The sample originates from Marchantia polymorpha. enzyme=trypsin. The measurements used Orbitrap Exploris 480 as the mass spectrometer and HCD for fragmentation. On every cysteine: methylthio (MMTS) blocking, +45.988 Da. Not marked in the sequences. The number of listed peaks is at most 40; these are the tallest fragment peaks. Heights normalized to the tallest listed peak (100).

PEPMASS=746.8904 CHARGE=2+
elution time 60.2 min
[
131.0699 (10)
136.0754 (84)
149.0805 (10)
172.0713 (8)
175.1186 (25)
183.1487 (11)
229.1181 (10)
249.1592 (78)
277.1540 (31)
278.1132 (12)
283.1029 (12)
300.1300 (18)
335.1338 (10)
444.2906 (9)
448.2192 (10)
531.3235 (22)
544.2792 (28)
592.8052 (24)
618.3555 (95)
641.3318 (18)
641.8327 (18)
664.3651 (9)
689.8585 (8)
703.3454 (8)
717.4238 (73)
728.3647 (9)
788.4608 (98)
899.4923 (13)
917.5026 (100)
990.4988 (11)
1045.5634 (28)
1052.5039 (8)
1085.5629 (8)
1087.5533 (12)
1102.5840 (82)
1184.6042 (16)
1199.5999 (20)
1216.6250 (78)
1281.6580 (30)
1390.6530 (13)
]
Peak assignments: y1 at 175.1186; y4 at 444.2906; y5 at 531.3235; y6 at 618.3555; y7 at 717.4238; y8 at 788.4608; y9 at 917.5026; y10 at 1045.5634; y11 at 1102.5840; y12 at 1216.6250; b2 at 277.1540; b4 at 448.2192; y9-18 at 899.4923; y11-17 at 1085.5629; y12-17 at 1199.5999; a2 at 249.1592; internal NG at 172.0713; internal YN at 278.1132; internal NGQ at 300.1300; internal YNG at 335.1338; Y immonium at 136.0754
Candidate: LYNGQEAVSSGVIR, 99%
Formula: C64H105N19O22
Theoretical neutral mass: 1491.7682 Da
Error: -1.3 ppm
Backbone bonds with an ion: 10 of 13
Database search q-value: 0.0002
Neutral mass: 1491.766 Da
Termini: one end was not made by the enzyme
Stretches of unproven order: L1-Y2, G11-I13